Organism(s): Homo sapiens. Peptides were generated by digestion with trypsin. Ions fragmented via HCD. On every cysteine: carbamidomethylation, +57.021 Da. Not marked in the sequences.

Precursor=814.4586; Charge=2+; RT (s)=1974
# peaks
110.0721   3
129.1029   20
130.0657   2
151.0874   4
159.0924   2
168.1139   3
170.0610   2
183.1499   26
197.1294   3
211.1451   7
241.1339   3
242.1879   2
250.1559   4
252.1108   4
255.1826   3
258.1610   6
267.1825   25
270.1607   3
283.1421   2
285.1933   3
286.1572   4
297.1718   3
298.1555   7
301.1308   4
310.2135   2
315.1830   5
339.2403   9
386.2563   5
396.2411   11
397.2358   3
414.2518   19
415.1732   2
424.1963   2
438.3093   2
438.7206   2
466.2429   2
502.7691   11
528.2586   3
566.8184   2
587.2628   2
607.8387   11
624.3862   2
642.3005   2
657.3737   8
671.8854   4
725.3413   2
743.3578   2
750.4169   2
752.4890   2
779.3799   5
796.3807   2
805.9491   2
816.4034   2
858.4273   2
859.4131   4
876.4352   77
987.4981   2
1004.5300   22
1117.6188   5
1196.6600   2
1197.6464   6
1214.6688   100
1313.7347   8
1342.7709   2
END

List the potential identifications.
KWVPIKPGQQGFSR (99%)

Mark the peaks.
- W immonium, 159.0924
- internal PI-CO, 183.1499
- internal VP, 197.1294
- internal PI, 211.1451
- internal IK, 242.1879
- internal WV-CO, 258.1610
- internal PGQ, 283.1421
- internal WV, 286.1572
- b2-H2O, 297.1718
- b2-NH3, 298.1555
- internal VPI, 310.2135
- b2, 315.1830
- internal PIK, 339.2403
- a3, 386.2563
- b3-H2O, 396.2411
- b3, 414.2518
- internal VPIK, 438.3093
- y8(2+), 438.7206
- y4, 466.2429
- y9(2+), 502.7691
- y11(2+), 607.8387
- b5, 624.3862
- y12(2+), 657.3737
- y13(2+), 750.4169
- b6, 752.4890
- y7, 779.3799
- parent-NH3(2+), 805.9491
- y8-H2O, 858.4273
- y8-NH3, 859.4131
- y8, 876.4352
- y9-NH3, 987.4981
- y9, 1004.5300
- y10, 1117.6188
- y11-H2O, 1196.6600
- y11-NH3, 1197.6464
- y11, 1214.6688
- y12, 1313.7347

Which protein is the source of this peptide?
Ena/VASP-like protein (EVL, Q9UI08), residues 22 to 35.